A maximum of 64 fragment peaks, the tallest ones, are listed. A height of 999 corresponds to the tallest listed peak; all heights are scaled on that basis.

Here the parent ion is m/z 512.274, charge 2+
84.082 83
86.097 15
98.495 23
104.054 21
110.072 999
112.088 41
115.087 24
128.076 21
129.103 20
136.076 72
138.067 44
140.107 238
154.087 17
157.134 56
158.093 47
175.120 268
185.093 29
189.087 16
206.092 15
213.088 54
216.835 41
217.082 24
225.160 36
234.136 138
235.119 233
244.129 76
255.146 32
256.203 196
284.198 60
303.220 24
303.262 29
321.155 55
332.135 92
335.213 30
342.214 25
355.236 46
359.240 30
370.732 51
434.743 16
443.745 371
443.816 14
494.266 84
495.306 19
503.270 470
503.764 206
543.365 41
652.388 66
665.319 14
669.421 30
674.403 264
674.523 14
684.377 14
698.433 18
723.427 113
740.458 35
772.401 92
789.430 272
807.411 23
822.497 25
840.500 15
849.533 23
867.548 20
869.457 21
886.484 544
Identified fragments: imm(H) 110.072; y6 886.484; parent-H2O++ 503.270; y6++ 443.745; y5 789.430; y1 175.120; y4 674.403; b2 235.119; parent-NH3++ 503.764; y5-NH3 772.401; b3-H2O 332.135; int(PD) 213.088; y1-NH3 158.093; imm(R-NH3) 112.088; y3 543.365; y2 359.240; int(PD-CO) 185.093; y2-NH3 342.214; imm(M) 104.054; y6-NH3 869.457; y6-H2O++ 434.743
Interpretation: HPDMK[Propionyl]K[Propionyl]R
Confidence: 90%
Could also be: none close
Chemical formula: C44H74N14O12S; Cleavages seen: 6 of 6; Measured neutral mass: 1022.533 Da

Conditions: Derived from Homo sapiens. Total extracts run on SDS-PAGE; histone and SNAP-H3.3 bands excised, propionylated, trypsin digested, C8 StageTip cleaned; C18 nanoLC 50-min gradient, Q Exactive HF DDA top10. Sample details: strain: U2OS; material: cells (histone gel bands from total extract). The digest was prepared with trypsin. Instrument: Q Exactive HF; fragmentation: HCD.